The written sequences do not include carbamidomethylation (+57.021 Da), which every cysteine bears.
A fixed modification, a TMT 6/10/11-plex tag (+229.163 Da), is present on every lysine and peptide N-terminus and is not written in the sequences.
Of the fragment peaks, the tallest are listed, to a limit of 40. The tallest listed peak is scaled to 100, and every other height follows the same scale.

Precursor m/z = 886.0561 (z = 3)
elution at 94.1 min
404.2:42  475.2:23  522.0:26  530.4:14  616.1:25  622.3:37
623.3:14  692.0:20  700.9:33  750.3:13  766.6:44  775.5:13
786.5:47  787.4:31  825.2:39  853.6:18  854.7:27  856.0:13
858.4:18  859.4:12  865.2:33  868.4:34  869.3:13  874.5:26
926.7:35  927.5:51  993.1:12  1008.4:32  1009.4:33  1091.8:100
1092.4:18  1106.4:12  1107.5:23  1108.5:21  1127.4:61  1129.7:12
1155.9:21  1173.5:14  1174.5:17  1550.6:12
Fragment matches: b(17) 2+ at 1091.8, b(18) 2+ at 1127.4, b(12)-H2O 2+ at 766.6, y(4) at 404.2, b(13) 2+ at 825.2, y(6) at 622.3, b(11)-H2O 2+ at 700.9, y(9) at 1008.4, b(7) 2+ at 522.0, y(10) at 1107.5, y(5) at 475.2, b(19) 2+ at 1155.9, b(8) at 1173.5, y(7) at 750.3, b(12) 2+ at 775.5
Top candidate: TYM[Oxidation]SENAMGSTMVEEQFAGGDR 60%; TYMSENAM[Oxidation]GSTMVEEQFAGGDR 25%
Taxon: Homo sapiens

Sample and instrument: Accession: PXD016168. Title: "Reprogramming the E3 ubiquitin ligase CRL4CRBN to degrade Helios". The biological material was derived from Homo sapiens. Sample conditions: run type: fraction series; strain: Jurkat; material: cells; health: T-cell acute lymphoblastic leukemia cell line; time: 4 hours; tmt channels: vehicle (DMSO) x3, ALV1 1 µM, ALV2 1 µM; fraction: 3. The enzyme used for digestion was trypsin. How were the spectra acquired? On Orbitrap Fusion Lumos, using CID. Low-resolution MS/MS; allow 0.5 m/z on fragment masses.